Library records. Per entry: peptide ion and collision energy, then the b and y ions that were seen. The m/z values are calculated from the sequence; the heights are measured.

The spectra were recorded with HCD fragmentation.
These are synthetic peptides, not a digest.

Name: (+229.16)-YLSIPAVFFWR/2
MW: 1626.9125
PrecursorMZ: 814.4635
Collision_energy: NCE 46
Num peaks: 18
175.119 60 y(1)
361.198 12 y(2)
393.234 96 b(1)
506.318 65 b(2)
508.267 7 y(3)
593.350 100 b(3)
655.335 7 y(4)
706.434 59 b(4)
754.404 3 y(5)
803.486 3 b(5)
825.441 3 y(6)
874.524 26 b(6)
922.493 15 y(7)
973.592 3 b(7)
1035.577 2 y(8)
1122.609 5 y(9)
1235.693 3 y(10)
1453.808 1 b(10)

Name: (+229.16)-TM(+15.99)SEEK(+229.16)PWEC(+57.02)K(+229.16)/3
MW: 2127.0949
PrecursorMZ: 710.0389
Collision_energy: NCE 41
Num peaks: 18
331.218 21 b(1)
376.276 20 y(1)
474.744 2 y(5)^2
478.253 2 b(2)
536.306 42 y(2)
590.818 3 b(6)^2
653.373 20 y(6)^2
665.349 28 y(3)
694.328 2 b(4)
717.894 7 y(7)^2
732.384 4 b(8)^2
782.416 9 y(8)^2
796.905 1 b(9)^2
823.370 4 b(5)
825.932 11 y(9)^2
851.428 16 y(4)
948.481 100 y(5)
1752.834 6 b(10)

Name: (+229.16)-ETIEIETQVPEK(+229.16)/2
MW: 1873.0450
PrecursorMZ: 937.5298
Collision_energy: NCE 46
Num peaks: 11
359.213 72 b(1)
376.276 41 y(1)
460.260 84 b(2)
505.318 9 y(2)
573.345 42 b(3)
602.371 45 y(3)
702.387 100 b(4)
815.471 19 b(5)
944.514 18 b(6)
1045.562 4 b(7)
1173.620 1 b(8)